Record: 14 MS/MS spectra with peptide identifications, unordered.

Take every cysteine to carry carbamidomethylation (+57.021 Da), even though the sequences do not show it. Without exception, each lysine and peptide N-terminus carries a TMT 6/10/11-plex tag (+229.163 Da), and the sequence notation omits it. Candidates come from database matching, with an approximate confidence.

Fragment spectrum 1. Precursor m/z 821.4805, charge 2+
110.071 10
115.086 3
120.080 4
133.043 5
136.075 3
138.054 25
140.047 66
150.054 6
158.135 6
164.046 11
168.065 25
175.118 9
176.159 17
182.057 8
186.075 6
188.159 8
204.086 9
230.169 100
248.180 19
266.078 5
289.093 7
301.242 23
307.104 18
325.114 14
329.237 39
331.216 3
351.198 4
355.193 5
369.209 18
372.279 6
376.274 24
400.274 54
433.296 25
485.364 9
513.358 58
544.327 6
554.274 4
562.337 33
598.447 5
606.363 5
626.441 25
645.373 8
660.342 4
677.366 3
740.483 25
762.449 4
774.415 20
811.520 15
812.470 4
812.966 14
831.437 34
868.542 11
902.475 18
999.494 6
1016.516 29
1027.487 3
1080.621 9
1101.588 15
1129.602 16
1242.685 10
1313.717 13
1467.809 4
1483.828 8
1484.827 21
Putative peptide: VALINAGPDEGK, 99%
Annotated peaks: 230.169: cleaved tag, 513.358: b3+, 400.274: b2+, 329.237: b1+, 831.437: y6+, 562.337: y3+, 1016.516: y8+, 626.441: b4+, 740.483: b5+, 433.296: y2+, 376.274: y1+, 301.242: a1+, 774.415: y5+, 902.475: y7+, 1129.602: y9+, 811.520: b6+, 812.966: p-NH3++, 1313.717: y11+, 868.542: b7+, 1242.685: y10+, 485.364: a3+, 1080.621: b9+, 999.494: y8-NH3+, 544.327: y3-H2O+, 372.279: a2+, 598.447: a4+, 660.342: y4-NH3+, 812.470: p-H2O++, 677.366: y4+

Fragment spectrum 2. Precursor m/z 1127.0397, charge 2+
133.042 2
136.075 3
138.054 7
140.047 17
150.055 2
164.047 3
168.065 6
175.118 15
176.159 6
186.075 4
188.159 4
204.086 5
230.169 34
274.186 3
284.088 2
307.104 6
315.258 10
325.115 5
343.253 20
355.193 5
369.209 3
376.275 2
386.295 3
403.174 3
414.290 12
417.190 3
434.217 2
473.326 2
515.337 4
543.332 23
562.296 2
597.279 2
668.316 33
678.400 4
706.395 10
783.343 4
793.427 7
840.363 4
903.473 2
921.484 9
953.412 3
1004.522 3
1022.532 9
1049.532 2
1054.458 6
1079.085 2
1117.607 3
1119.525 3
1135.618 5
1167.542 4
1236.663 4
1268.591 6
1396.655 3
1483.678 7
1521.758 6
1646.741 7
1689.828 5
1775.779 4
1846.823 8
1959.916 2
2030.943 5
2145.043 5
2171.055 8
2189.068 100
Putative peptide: LAEYSQTLTSM(+15.99)DAYCVR, 99%
Annotated peaks: 230.169: cleaved tag, 668.316: y5+, 543.332: b3+, 343.253: b1+, 175.118: y1+, 414.290: b2+, 315.258: a1+, 706.395: b4+, 921.484: b6+, 1022.532: b7+, 1846.823: y16-CH4SO+, 1483.678: y13-CH4SO+, 793.427: b5+, 1646.741: y14-CH4SO+, 1521.758: b12-CH4SO+, 1054.458: y9-CH4SO+, 1268.591: y11-CH4SO+, 1135.618: b8+, 515.337: a3+, 1167.542: y10-CH4SO+, 678.400: a4+, 1775.779: y15-CH4SO+, 1236.663: b9+, 783.343: y6+, 953.412: y8-CH4SO+, 417.190: y3-NH3+, 1004.522: b7-H2O+, 1117.607: b8-H2O+, 136.075: imm Y, 274.186: y2+, 1396.655: y12-CH4SO+, 386.295: a2+, 434.217: y3+, 597.279: y4+, 133.042: imm C(cam), 903.473: b6-H2O+

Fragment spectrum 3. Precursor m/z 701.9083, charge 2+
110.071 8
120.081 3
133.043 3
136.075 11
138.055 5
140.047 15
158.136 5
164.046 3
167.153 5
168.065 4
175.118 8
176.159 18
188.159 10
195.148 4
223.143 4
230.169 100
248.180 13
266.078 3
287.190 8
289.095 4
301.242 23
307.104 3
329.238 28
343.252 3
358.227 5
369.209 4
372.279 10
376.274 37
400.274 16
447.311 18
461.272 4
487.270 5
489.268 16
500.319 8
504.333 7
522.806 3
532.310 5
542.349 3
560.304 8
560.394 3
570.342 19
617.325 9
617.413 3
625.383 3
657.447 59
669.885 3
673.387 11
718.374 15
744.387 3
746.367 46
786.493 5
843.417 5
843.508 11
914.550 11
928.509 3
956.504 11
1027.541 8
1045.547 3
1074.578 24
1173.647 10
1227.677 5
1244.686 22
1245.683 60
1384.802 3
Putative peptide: VCAGEPLAK, 99%
Annotated peaks: 230.169: cleaved tag, 657.447: y4+, 746.367: b5+, 376.274: y1+, 329.238: b1+, 1074.578: y8+, 301.242: a1+, 447.311: y2+, 489.268: b2+, 718.374: a5+, 956.504: b7+, 843.508: y6+, 914.550: y7+, 617.325: b4+, 560.304: b3+, 1027.541: b8+, 786.493: y5+, 532.310: a3+, 843.417: b6+, 461.272: a2+, 289.095: internal CAG, 928.509: a7+, 133.043: imm C(cam), 560.394: y3+

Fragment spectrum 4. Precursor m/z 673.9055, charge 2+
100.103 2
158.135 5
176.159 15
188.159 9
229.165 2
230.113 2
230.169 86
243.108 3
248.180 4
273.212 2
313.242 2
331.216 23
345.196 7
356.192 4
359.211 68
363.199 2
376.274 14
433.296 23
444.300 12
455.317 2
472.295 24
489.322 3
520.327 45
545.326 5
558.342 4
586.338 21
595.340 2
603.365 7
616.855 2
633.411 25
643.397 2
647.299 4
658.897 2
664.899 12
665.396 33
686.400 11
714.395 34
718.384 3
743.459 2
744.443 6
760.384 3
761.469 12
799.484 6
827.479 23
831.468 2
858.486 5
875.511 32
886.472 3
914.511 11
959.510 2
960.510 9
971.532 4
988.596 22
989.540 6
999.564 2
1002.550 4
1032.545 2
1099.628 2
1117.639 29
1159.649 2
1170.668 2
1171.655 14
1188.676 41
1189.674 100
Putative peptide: EINQLSGK, 99%
Annotated peaks: 230.169: cleaved tag, 359.211: b1+, 520.327: y3+, 714.395: b4+, 665.396: p-NH3++, 875.511: y6+, 633.411: y4+, 472.295: b2+, 331.216: a1+, 827.479: b5+, 433.296: y2+, 988.596: y7+, 586.338: b3+, 376.274: y1+, 664.899: p-H2O++, 761.469: y5+, 444.300: a2+, 686.400: a4+, 914.511: b6+, 799.484: a5+, 744.443: y5-NH3+, 858.486: y6-NH3+, 971.532: b7+, 356.192: internal INQ, 558.342: a3+, 243.108: internal NQ, 743.459: y5-H2O+

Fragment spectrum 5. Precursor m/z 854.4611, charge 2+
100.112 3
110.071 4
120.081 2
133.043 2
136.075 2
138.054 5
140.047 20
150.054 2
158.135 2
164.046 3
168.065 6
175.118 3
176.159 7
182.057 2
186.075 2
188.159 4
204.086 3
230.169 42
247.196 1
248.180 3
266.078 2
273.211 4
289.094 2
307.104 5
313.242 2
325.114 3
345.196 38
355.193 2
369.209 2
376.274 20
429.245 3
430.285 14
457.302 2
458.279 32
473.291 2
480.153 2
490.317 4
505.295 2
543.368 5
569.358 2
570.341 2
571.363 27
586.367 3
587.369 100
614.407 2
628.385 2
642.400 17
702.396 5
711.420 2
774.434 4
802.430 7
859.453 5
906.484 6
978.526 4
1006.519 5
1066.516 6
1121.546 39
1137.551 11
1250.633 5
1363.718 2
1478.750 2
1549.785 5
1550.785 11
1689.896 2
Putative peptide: DIIACGFDPNK, 99%
Annotated peaks: 587.369: y3+, 230.169: cleaved tag, 1121.546: b8+, 345.196: b1+, 458.279: b2+, 571.363: b3+, 376.274: y1+, 642.400: b4+, 430.285: a2+, 1137.551: y8+, 802.430: b5+, 1066.516: y7+, 906.484: y6+, 702.396: y4+, 859.453: b6+, 543.368: a3+, 1006.519: b7+, 1250.633: y9+, 774.434: a5+, 978.526: a7+, 490.317: y2+, 289.094: internal ACG, 570.341: y3-NH3+, 569.358: y3-H2O+, 1363.718: y10+, 120.081: imm F, 133.043: imm C(cam), 480.153: internal CGFD, 473.291: y2-NH3+, 614.407: a4+

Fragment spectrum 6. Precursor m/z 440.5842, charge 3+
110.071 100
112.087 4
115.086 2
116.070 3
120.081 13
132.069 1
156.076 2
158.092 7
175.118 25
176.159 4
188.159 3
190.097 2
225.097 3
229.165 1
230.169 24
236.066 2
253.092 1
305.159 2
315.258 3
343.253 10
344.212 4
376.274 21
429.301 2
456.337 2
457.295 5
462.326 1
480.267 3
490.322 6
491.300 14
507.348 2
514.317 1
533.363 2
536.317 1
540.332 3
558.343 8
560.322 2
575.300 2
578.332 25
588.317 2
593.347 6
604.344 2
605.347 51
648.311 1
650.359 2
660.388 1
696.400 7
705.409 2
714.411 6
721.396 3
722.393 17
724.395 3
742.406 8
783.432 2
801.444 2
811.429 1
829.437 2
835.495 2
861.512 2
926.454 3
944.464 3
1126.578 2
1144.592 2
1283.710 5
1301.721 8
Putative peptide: LFDHSDK, 99%
Annotated peaks: 110.071: imm H, 605.347: b3+, 578.332: y3+, 230.169: cleaved tag, 376.274: y1+, 491.300: y2+, 120.081: imm F, 343.253: b1+, 742.406: b4+, 490.322: b2+, 714.411: a4+, 315.258: a1+, 724.395: b4-H2O+, 944.464: b6+, 926.454: b6-H2O+, 225.097: internal HS, 829.437: b5+, 560.322: y3-H2O+, 801.444: a5+, 811.429: b5-H2O+, 253.092: internal DH, 462.326: a2+

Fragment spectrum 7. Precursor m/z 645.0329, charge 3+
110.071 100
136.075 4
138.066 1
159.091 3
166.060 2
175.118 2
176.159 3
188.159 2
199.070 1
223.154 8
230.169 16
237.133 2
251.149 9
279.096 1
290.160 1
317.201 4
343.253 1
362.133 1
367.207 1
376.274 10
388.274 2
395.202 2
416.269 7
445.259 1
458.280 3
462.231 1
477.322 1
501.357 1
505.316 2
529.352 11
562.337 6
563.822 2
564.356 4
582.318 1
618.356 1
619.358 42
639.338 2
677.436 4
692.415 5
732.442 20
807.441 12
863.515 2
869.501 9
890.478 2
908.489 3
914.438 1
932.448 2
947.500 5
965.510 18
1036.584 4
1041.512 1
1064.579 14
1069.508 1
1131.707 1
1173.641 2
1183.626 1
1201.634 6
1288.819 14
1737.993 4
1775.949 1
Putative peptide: SVIYDTGVHLGGEK, 99%
Annotated peaks: 110.071: imm H, 619.358: y4+, 732.442: y5+, 965.510: b7+, 230.169: cleaved tag, 1064.579: b8+, 807.441: b5+, 529.352: b3+, 376.274: y1+, 869.501: y6+, 251.149: internal HL, 223.154: internal HL-CO, 416.269: b2+, 1201.634: b9+, 562.337: y3+, 947.500: b7-H2O+, 692.415: b4+, 1036.584: a8+, 136.075: imm Y, 317.201: b1+, 908.489: b6+, 890.478: b6-H2O+, 563.822: y9++, 395.202: internal TGVH, 1173.641: a9+, 505.316: y2+, 388.274: a2+, 237.133: internal VH, 1183.626: b9-H2O+, 279.096: internal YD, 501.357: a3+

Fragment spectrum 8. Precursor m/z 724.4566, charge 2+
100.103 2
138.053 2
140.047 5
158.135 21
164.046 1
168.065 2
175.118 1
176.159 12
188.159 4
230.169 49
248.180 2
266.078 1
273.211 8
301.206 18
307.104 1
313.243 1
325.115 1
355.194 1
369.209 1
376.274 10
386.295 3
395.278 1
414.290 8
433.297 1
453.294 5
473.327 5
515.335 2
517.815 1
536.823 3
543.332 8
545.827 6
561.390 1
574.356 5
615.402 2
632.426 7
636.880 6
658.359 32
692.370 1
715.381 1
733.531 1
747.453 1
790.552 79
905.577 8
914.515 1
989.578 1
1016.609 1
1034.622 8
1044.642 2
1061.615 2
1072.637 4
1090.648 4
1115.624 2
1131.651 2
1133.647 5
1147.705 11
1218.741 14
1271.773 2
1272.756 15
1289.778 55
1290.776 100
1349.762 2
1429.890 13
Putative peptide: ALEDGKK, 99%
Annotated peaks: 790.552: y3+, 230.169: cleaved tag, 658.359: b4+, 301.206: b1+, 1147.705: y6+, 376.274: y1+, 273.211: a1+, 905.577: y4+, 543.332: b3+, 1034.622: y5+, 414.290: b2+, 453.294: y4++, 574.356: y6++, 1072.637: b6+, 386.295: a2+, 536.823: b6++, 1044.642: a6+, 515.335: a3+, 715.381: b5+, 517.815: y5++, 1016.609: y5-H2O+, 733.531: y2+

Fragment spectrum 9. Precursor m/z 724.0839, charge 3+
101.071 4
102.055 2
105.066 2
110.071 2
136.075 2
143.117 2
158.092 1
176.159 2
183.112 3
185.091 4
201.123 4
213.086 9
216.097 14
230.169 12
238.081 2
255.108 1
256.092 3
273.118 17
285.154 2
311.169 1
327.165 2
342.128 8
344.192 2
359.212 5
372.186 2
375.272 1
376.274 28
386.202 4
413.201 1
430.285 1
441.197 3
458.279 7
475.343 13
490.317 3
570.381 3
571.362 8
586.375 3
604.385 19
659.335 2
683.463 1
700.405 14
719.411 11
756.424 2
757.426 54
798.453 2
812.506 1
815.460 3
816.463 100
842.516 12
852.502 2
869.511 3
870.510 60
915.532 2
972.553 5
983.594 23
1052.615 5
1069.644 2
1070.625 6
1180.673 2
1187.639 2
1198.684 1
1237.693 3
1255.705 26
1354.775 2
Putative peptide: EVLEGIISQGVPDEVK, 99%
Annotated peaks: 816.463: y5+, 870.510: b6+, 757.426: b5+, 376.274: y1+, 1255.705: b10+, 983.594: b7+, 604.385: y3+, 273.118: internal SQG, 700.405: b4+, 216.097: internal SQ, 475.343: y2+, 842.516: a6+, 230.169: cleaved tag, 719.411: y4+, 213.086: internal PD, 342.128: internal PDE, 571.362: b3+, 458.279: b2+, 1070.625: b8+, 972.553: y7+, 1052.615: b8-H2O+, 359.212: b1+, 185.091: internal PD-CO, 101.071: imm Q, 201.123: internal IS, 386.202: internal ISQG, 586.375: y3-H2O+, 183.112: internal IS-H2O, 1237.693: b10-H2O+, 441.197: internal VPDE, 102.055: imm E, 1180.673: b9-H2O+, 1187.639: y9+, 1354.775: b11+, 285.154: internal QGV, 798.453: y5-H2O+, 852.502: b6-H2O+, 915.532: y6+, 372.186: internal SQGV, 255.108: internal SQG-H2O, 1198.684: b9+, 430.285: a2+

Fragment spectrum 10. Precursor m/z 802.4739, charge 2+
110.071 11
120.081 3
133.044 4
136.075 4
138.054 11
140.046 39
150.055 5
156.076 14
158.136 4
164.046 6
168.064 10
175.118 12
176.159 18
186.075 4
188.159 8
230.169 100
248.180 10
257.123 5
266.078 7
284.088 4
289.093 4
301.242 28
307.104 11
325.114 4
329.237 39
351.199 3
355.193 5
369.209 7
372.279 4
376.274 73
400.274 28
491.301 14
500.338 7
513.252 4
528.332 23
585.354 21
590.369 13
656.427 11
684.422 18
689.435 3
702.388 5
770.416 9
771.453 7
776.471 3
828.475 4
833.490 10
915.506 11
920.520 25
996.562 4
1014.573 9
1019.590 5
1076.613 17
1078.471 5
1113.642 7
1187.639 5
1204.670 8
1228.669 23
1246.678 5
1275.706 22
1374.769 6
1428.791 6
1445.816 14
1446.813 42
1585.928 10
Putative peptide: VAQGVSGSVVDK, 99%
Annotated peaks: 230.169: cleaved tag, 376.274: y1+, 329.237: b1+, 301.242: a1+, 400.274: b2+, 920.520: y7+, 528.332: b3+, 1228.669: b11+, 1275.706: y11+, 585.354: b4+, 684.422: b5+, 1076.613: y9+, 491.301: y2+, 590.369: y3+, 915.506: b8+, 656.427: a5+, 833.490: y6+, 1014.573: b9+, 1204.670: y10+, 771.453: b6+, 500.338: a3+, 1113.642: b10+, 257.123: internal AQG, 1187.639: y10-NH3+, 1019.590: y8+, 996.562: b9-H2O+, 372.279: a2+, 828.475: b7+, 689.435: y4+, 776.471: y5+

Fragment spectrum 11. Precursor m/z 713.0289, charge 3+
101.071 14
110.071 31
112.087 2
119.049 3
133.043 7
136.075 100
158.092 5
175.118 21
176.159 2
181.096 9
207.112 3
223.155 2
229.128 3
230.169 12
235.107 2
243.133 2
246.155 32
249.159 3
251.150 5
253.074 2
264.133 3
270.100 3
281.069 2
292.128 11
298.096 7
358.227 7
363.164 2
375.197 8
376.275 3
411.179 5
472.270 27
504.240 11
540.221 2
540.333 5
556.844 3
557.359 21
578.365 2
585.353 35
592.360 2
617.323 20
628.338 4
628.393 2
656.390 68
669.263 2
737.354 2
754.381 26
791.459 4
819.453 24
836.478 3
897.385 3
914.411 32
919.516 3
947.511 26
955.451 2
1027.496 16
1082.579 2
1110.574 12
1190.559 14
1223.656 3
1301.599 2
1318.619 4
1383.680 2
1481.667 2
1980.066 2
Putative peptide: QNIAYQYLCHLEEAR, 99%
Annotated peaks: 136.075: imm Y, 656.390: b4+, 585.353: b3+, 914.411: y7+, 246.155: y2+, 110.071: imm H, 472.270: b2+, 754.381: y6+, 947.511: b6+, 819.453: b5+, 557.359: a3+, 175.118: y1+, 617.323: y5+, 1027.496: y8+, 101.071: imm Q, 1190.559: y9+, 230.169: cleaved tag, 1110.574: b7+, 292.128: internal YQ, 504.240: y4+, 375.197: y3+, 298.096: internal CH, 358.227: b1+, 133.043: imm C(cam), 411.179: internal LCH, 251.150: internal HL, 158.092: y1-NH3+, 791.459: a5+, 1318.619: y10+, 264.133: internal YQ-CO, 229.128: y2-NH3+, 919.516: a6+, 897.385: y7-NH3+, 207.112: internal AY-CO, 1223.656: b8+, 270.100: internal CH-CO, 223.155: internal HL-CO, 1082.579: a7+, 235.107: internal AY, 1481.667: y11+, 112.087: imm R-NH3, 363.164: internal AYQ, 737.354: y6-NH3+, 1301.599: y10-NH3+, 540.221: internal CHLE, 628.393: a4+, 1383.680: b9+, 243.133: internal LE

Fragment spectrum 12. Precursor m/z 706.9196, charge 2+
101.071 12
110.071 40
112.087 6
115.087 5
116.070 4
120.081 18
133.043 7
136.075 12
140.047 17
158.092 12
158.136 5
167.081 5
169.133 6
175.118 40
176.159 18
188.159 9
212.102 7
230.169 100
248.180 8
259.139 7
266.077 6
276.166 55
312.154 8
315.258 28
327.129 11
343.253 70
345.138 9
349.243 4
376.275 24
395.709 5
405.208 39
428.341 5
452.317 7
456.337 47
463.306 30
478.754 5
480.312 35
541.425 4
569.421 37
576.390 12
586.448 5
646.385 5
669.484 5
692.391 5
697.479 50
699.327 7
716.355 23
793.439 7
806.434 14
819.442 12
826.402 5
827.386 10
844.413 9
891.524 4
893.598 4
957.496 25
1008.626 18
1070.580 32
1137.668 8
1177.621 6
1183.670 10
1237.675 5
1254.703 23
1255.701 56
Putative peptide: LLIQPVDETR, 99%
Annotated peaks: 230.169: cleaved tag, 343.253: b1+, 276.166: y2+, 697.479: b4+, 456.337: b2+, 175.118: y1+, 405.208: y3+, 569.421: b3+, 1070.580: y9+, 315.258: a1+, 957.496: y8+, 716.355: y6+, 1008.626: b7+, 101.071: imm Q, 158.092: y1-NH3+, 827.386: y7-NH3+, 844.413: y7+, 1137.668: b8+, 312.154: internal PVD, 259.139: y2-NH3+, 699.327: y6-NH3+, 112.087: imm R-NH3, 428.341: a2+, 826.402: y7-H2O+, 669.484: a4+, 893.598: b6+, 541.425: a3+

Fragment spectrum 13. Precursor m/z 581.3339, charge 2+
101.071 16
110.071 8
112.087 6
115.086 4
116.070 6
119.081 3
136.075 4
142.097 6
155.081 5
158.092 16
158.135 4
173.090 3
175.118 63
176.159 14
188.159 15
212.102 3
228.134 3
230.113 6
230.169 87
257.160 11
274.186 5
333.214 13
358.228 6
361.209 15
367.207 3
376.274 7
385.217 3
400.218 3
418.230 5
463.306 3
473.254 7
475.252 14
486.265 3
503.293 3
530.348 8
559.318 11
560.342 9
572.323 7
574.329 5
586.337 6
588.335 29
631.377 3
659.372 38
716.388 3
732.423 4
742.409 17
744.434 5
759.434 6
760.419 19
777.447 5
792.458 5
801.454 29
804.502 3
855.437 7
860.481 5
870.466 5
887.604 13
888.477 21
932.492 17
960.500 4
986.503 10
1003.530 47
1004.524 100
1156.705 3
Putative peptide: MGGIATQVR, 99%
Annotated peaks: 230.169: cleaved tag, 175.118: y1+, 659.372: b5+, 801.454: y8+, 588.335: b4+, 888.477: b7+, 760.419: b6+, 742.409: b6-H2O+, 158.092: y1-NH3+, 101.071: imm Q, 361.209: b1+, 475.252: b3+, 333.214: a1+, 257.160: y2-NH3+, 560.342: a4+, 572.323: p-H2O++, 112.087: imm R-NH3, 230.113: internal TQ, 860.481: a7+, 574.329: y5+, 274.186: y2+, 418.230: b2+, 870.466: b7-H2O+, 155.081: internal AT-H2O, 744.434: y7+, 732.423: a6+, 503.293: y4+, 212.102: internal TQ-H2O, 631.377: a5+, 228.134: internal QV, 385.217: y3-NH3+, 173.090: internal AT, 400.218: b2-H2O+, 486.265: y4-NH3+

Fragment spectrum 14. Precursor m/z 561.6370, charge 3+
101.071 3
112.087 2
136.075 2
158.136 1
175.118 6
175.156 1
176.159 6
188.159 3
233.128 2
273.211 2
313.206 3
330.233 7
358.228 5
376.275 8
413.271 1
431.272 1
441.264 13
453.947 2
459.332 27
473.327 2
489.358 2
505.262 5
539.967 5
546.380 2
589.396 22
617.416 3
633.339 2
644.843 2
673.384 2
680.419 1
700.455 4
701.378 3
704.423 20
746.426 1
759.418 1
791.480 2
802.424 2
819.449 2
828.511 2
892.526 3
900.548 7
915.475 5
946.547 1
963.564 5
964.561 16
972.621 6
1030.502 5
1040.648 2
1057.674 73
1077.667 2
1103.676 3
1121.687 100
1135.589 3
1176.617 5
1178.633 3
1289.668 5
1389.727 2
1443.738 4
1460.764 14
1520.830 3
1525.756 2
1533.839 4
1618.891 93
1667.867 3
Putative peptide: M(+15.99)QPYVDDKGR, 90%
Annotated peaks: 589.396: y3+, 704.423: y4+, 441.264: b2-CH4SO+, 175.118: y1+, 505.262: b2+, 915.475: b6-CH4SO+, 1289.668: y9-NH3+, 1030.502: b7-CH4SO+, 701.378: b4-CH4SO+, 1178.633: y8+, 101.071: imm Q, 112.087: imm R-NH3, 819.449: y5+, 136.075: imm Y, 802.424: y5-NH3+, 644.843: y9-H2O++

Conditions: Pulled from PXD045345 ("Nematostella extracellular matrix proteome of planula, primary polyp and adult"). The biological material was derived from Nematostella vectensis. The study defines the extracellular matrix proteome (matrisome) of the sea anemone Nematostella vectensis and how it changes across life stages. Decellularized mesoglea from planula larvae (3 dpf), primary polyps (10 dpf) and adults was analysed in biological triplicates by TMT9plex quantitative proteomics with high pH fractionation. Proteolysis: trypsin. The instrument used was Q Exactive.